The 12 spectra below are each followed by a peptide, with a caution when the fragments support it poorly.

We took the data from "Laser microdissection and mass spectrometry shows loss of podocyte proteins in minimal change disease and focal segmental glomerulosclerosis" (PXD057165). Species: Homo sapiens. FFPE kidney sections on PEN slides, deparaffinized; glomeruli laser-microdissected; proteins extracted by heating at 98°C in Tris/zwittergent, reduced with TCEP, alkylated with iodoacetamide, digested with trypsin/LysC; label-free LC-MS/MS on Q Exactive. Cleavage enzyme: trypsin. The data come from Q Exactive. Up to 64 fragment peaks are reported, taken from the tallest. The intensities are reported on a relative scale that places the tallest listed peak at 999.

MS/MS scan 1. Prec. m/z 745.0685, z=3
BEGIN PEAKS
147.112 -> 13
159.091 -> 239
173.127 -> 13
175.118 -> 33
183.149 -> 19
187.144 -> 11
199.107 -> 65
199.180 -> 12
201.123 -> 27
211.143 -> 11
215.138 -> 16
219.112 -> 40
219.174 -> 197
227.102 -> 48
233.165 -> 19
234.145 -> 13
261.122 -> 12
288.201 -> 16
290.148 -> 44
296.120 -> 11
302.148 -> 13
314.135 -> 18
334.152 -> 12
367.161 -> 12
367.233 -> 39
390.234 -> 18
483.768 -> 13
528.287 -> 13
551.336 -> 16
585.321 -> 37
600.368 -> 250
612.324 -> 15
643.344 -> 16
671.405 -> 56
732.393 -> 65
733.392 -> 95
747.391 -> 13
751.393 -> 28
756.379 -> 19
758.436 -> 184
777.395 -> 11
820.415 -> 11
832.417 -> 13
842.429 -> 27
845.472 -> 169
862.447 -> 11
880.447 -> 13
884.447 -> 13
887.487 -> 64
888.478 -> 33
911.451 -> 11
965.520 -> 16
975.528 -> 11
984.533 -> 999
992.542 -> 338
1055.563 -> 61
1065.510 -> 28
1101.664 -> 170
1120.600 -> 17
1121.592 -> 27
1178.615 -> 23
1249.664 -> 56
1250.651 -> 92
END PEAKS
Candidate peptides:
1) KEDLVFIFWAPESAPLK(fo)SK, 90%
Precursor mass error: +0.3 ppm
Share of listed intensity explained: 72%
Bonds covered: 13 of 18
Peaks accounted for: 147.112 y1; 234.145 y2; 390.234 y3; 600.368 y5; 671.405 y6; 758.436 y7; 887.487 y8; 984.533 y9; 1055.563 y10; 528.287 y10++; 751.393 y13++; 585.321 b5; 732.393 b6; 845.472 b7; 992.542 b8; 1178.615 b9; 1249.664 b10; 483.768 y9-H2O++; 612.324 y11-H2O++; 975.528 b8-NH3; 183.149 PL-CO internal; 199.107 PE-CO internal; 211.143 PL internal; 227.102 PE internal; 296.120 PES-H2O internal; 314.135 PES internal; 334.152 FW internal; 367.233 PLK(fo) internal; 159.091 imm W

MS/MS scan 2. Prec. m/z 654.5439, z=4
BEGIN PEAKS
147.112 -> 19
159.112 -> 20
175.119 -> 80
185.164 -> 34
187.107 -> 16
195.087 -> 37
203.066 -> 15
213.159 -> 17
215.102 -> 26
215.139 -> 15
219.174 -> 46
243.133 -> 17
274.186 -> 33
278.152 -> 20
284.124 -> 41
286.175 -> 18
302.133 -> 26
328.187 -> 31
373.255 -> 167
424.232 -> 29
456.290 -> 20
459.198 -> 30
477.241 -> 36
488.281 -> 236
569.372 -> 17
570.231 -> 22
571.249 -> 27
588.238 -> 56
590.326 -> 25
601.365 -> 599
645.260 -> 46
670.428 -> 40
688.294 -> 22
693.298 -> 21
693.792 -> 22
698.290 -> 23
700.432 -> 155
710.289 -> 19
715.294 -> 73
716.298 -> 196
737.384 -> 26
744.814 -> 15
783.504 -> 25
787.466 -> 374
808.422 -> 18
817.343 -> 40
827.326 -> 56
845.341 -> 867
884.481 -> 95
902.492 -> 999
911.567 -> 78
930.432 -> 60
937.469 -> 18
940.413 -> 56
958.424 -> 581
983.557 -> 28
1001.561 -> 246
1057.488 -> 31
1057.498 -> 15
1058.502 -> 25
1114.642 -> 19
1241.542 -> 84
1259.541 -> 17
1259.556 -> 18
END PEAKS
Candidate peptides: no confident match

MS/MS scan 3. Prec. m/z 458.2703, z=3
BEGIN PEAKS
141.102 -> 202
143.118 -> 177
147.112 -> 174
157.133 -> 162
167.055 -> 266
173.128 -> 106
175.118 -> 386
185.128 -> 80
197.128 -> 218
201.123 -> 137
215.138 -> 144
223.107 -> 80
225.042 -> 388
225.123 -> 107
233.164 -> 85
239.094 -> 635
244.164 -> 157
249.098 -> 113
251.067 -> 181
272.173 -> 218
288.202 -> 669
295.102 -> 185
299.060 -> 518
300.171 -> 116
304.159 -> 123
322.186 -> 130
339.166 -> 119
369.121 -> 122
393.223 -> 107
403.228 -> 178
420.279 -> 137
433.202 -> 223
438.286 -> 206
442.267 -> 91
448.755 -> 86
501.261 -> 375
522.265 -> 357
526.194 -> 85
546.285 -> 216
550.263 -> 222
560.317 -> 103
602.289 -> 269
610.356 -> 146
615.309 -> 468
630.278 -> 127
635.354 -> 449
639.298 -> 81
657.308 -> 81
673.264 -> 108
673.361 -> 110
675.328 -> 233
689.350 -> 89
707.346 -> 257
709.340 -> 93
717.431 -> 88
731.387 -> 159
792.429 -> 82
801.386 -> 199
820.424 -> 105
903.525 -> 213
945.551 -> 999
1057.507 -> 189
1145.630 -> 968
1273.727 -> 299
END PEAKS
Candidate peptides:
1) VKAE(me)PAKIEAFR, 35%
2) VKAEPAK(me)IEAFR, 30%
3) VK(me)AEPAKIEAFR, 10%
Positional isomers that this scan does not fully resolve.
Peaks accounted for, assuming the first: 175.118 y1; 322.186 y2; 393.223 y3; 522.265 y4; 635.354 y5; 1145.630 y10; 1273.727 y11; 442.267 b4; 610.356 b6; 141.102 b3-H2O++

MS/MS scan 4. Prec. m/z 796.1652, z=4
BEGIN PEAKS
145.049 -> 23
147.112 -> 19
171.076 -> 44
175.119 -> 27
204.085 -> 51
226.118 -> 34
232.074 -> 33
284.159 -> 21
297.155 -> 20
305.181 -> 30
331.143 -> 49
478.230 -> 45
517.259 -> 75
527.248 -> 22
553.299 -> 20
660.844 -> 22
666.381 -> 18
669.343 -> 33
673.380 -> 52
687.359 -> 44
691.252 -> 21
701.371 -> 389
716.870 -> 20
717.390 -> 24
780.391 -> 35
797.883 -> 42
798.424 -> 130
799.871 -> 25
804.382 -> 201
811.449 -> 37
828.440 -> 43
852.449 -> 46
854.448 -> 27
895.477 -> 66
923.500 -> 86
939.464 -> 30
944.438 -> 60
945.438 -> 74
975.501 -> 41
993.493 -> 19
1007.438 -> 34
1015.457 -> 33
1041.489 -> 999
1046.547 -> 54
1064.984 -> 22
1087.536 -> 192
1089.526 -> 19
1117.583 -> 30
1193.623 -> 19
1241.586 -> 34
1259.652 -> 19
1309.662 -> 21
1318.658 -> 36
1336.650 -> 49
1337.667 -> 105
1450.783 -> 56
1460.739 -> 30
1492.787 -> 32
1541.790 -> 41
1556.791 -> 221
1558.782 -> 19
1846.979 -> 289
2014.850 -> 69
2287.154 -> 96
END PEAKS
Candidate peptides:
1) TARPFGAPPPADSAPQQN(deam)GQPLRPLVPDASK, 85%
Precursor mass error: +0.0 ppm
Share of listed intensity explained: 26%
Bonds covered: 7 of 30
Peaks accounted for: 147.112 y1; 305.181 y3; 517.259 y5; 923.500 y17++; 2287.154 y22; 701.371 b7; 798.424 b8; 895.477 b9; 1336.650 b14; 975.501 b10-NH3; 1046.547 b11-NH3; 1318.658 b14-H2O; 673.380 a7; 226.118 GAP internal; 297.155 APQ internal; 478.230 PPPAD internal

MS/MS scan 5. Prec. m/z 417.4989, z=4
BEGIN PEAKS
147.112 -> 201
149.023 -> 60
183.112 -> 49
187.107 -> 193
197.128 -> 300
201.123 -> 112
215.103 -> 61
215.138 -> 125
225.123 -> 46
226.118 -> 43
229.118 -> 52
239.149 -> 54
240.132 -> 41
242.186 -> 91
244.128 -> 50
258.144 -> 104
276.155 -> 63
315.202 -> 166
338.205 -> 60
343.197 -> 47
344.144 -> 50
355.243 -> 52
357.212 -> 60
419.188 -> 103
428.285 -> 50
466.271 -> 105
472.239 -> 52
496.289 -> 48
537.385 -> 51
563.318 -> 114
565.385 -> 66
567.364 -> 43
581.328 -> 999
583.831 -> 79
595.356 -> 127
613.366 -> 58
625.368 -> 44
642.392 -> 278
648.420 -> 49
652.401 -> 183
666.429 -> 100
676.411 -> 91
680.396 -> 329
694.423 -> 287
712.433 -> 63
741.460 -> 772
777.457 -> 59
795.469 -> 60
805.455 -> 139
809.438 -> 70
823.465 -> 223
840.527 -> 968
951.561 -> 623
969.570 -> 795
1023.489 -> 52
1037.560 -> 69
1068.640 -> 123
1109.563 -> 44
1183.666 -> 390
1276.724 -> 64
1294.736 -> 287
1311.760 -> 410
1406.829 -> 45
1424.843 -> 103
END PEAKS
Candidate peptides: no reliable match

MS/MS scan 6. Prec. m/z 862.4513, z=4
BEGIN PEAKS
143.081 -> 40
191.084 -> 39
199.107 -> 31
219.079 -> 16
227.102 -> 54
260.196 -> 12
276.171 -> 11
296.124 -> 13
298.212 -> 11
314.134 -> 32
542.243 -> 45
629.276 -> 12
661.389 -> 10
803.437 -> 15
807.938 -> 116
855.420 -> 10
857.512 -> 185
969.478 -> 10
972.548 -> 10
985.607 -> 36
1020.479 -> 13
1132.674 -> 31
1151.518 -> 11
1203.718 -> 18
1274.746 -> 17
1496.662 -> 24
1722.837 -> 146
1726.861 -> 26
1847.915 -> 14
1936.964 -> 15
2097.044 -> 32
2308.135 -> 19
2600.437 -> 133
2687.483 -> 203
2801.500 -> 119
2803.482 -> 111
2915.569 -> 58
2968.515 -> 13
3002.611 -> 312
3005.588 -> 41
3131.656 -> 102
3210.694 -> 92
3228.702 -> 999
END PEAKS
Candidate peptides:
1) SMPE(me)SLDSPTSGRP(ox)GVTSLTAAAAFKPVGSTGVIK, 35%
Peaks accounted for: 260.196 y2; 661.389 y7; 857.512 y9; 985.607 y10; 1132.674 y11; 1203.718 y12; 1274.746 y13; 3131.656 y32; 3228.702 y33; 807.938 y33++++; 219.079 b2; 3210.694 y33-H2O; 191.084 a2; 143.081 AA internal; 199.107 PT internal; 276.171 FK internal

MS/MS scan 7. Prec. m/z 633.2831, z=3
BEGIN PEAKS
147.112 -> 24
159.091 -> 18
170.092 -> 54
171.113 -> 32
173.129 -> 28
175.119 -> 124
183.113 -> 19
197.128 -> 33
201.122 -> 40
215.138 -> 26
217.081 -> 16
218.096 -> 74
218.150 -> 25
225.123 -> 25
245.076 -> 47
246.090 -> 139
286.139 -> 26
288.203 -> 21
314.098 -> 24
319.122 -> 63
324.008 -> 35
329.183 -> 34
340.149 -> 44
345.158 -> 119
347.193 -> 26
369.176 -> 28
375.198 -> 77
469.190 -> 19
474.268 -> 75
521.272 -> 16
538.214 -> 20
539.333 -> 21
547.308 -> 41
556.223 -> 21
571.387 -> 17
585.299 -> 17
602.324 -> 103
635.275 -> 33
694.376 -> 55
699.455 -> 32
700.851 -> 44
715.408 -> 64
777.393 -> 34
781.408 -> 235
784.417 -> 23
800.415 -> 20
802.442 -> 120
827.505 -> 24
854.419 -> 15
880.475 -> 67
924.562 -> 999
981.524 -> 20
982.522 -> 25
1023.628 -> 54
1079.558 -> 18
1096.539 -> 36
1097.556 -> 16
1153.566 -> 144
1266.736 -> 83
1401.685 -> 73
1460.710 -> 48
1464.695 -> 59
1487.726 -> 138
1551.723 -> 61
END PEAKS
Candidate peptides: unassigned

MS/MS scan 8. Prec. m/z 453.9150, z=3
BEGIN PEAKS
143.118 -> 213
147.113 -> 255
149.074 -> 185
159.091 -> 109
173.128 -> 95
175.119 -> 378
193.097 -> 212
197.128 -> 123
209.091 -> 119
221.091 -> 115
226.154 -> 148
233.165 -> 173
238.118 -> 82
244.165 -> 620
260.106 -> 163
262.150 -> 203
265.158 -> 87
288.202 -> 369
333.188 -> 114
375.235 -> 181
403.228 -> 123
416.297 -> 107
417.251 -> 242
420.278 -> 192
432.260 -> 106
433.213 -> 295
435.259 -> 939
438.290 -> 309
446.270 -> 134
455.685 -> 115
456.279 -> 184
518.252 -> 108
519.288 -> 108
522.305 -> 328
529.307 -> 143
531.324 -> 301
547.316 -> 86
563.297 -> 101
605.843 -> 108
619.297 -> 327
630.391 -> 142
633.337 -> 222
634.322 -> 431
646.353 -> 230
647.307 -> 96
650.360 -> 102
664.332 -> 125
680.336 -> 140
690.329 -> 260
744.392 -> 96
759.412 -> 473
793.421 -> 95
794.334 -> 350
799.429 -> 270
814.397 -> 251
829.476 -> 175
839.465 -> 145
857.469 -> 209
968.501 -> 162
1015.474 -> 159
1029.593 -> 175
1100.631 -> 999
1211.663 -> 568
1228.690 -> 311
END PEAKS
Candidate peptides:
1) MQASIEK(me)GGSLPK, 70%
2) MQASIE(me)KGGSLPK, 15%
Positional isomers that this scan does not fully resolve.
Peaks accounted for, assuming the first: 147.113 y1; 244.165 y2; 829.476 y8; 1029.593 y10; 1100.631 y11; 1228.690 y12; 260.106 b2; 226.154 y2-H2O; 1211.663 y12-NH3; 605.843 y12-H2O++

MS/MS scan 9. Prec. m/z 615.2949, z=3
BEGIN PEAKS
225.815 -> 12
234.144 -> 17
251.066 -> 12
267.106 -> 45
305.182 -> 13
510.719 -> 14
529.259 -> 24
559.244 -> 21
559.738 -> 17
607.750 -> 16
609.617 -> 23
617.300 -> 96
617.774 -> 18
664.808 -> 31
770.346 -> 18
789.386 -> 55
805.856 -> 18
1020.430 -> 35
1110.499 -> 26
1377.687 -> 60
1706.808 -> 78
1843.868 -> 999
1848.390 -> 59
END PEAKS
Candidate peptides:
1) HEEAPGHRPTTN(deam)PNASK, 40%
2) HEEAPGHRPTTNPN(deam)ASK, 30%
Positional isomers that this scan does not fully resolve.
Peaks accounted for, assuming the first: 234.144 y2; 305.182 y3; 1377.687 y13; 789.386 y15++; 1706.808 y16; 267.106 b2; 664.808 b12++; 770.346 b14++; 805.856 b15++; 609.617 prec-NH3+++; 1843.868 prec

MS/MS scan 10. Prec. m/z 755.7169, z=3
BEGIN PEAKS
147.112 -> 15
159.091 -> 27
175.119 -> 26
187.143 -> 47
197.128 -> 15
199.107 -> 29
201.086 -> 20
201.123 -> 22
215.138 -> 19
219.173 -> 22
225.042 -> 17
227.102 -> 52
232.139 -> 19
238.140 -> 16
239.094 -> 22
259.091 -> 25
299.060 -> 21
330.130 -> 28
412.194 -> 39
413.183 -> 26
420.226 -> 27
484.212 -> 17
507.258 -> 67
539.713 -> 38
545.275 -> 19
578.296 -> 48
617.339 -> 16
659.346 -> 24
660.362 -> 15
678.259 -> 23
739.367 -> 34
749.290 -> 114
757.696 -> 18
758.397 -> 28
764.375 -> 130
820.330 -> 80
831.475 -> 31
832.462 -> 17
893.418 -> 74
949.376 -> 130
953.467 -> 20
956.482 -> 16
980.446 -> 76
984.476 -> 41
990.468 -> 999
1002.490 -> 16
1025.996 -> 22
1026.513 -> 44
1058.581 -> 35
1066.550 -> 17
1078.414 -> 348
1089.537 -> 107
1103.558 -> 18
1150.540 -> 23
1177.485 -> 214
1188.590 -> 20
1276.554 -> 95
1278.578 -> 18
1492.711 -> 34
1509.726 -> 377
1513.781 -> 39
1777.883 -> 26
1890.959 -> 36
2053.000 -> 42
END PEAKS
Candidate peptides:
1) TIC(cam)IETIK(me)GTC(cam)WQTVIDGR, 30%
2) TIC(cam)IE(me)TIKGTC(cam)WQTVIDGR, 5%
Positional isomers that this scan does not fully resolve.
Peaks accounted for, assuming the first: 175.119 y1; 232.139 y2; 660.362 y6; 1777.883 y15; 1890.959 y16; 1025.996 y17++; 215.138 b2; 739.367 b12++; 956.482 y8-H2O; 197.128 b2-H2O; 187.143 a2; 159.091 imm W

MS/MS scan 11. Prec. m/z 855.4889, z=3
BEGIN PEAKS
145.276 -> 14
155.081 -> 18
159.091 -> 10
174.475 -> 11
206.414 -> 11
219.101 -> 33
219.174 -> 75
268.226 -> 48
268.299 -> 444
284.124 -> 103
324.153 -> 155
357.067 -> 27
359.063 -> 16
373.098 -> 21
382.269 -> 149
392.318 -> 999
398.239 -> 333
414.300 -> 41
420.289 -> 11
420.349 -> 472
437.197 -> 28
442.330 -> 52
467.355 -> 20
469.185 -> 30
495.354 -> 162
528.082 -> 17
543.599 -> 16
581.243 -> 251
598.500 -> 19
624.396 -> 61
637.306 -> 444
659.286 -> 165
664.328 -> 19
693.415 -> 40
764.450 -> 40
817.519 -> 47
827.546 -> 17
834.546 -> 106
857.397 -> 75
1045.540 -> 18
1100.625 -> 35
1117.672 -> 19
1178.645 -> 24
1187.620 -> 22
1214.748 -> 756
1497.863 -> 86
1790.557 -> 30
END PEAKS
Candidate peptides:
1) (myr)-GNLESAEGVPGEPPSVPLLLPPGK, 40%
Peaks accounted for: 398.239 y4; 834.546 y8; 1214.748 y12; 1497.863 y15; 268.226 b1; 382.269 b2; 495.354 b3; 624.396 b4; 817.519 y8-NH3; 693.415 b5-H2O; 764.450 b6-H2O; 467.355 a3; 284.124 PGE internal; 324.153 EPP internal

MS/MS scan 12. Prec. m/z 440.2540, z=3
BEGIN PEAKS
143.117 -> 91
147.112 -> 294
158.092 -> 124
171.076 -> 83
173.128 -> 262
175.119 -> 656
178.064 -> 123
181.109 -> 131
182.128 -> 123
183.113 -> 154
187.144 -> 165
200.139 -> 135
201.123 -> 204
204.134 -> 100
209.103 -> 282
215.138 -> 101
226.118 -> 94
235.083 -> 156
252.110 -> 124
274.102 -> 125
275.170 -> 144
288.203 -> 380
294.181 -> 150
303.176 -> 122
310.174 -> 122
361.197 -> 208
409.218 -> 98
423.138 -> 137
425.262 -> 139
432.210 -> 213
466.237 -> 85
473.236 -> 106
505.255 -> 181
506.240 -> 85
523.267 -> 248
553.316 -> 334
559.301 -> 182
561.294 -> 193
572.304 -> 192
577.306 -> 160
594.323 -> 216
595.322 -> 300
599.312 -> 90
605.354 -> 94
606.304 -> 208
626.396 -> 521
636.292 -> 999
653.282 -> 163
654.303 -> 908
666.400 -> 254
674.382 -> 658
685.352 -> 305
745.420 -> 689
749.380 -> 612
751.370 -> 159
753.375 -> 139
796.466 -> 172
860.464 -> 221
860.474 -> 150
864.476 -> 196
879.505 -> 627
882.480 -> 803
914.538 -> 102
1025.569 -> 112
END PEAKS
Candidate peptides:
1) K(me)RPETVATQFK, 30%
Peaks accounted for: 147.112 y1; 294.181 y2; 594.323 y5; 796.466 b7; 1025.569 b9; 879.505 b8-H2O